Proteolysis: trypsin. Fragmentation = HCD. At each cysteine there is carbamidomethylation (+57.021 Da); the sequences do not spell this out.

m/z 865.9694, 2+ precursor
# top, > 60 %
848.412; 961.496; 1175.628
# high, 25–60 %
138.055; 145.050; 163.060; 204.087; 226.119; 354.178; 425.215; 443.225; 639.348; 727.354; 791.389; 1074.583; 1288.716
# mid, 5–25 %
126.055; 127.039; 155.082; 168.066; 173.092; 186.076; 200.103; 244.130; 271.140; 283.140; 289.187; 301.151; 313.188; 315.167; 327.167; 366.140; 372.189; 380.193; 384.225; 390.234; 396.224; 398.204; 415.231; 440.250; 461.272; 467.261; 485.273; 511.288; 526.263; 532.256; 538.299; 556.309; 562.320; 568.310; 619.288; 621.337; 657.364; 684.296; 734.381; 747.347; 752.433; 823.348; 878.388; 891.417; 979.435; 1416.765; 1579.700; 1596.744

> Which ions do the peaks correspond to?
b2-H2O	155.082
b2	173.092
internal-AAG	200.103
b3-H2O	226.119
b3	244.130
internal-AAGA	271.140
y3	289.187
internal-TAAG	301.151
internal-AGAI	313.188
b4	315.167
b5-H2O	354.178
b5	372.189
y4	390.234
a6	415.231
b6-H2O	425.215
b6	443.225
y5	461.272
b7-H2O	538.299
b7	556.309
y6	562.320
b8-H2O	639.348
b8	657.364
b9-H2O	752.433
y9	791.389
y10	848.412
y11	961.496
y12	1074.583
y13	1175.628
y14	1288.716
y16	1416.765

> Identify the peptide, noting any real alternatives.
ATAAGAITIIGGGDTATAAK
Estimated probability: 0.99

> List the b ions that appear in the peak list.
b2, b3, b4, b5, b6, b7 and b8.

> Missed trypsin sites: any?
There are none.

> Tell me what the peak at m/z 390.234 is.
For m/z 390.234, the assignment is y4: the last 4 residues (TAAK), charge 1+.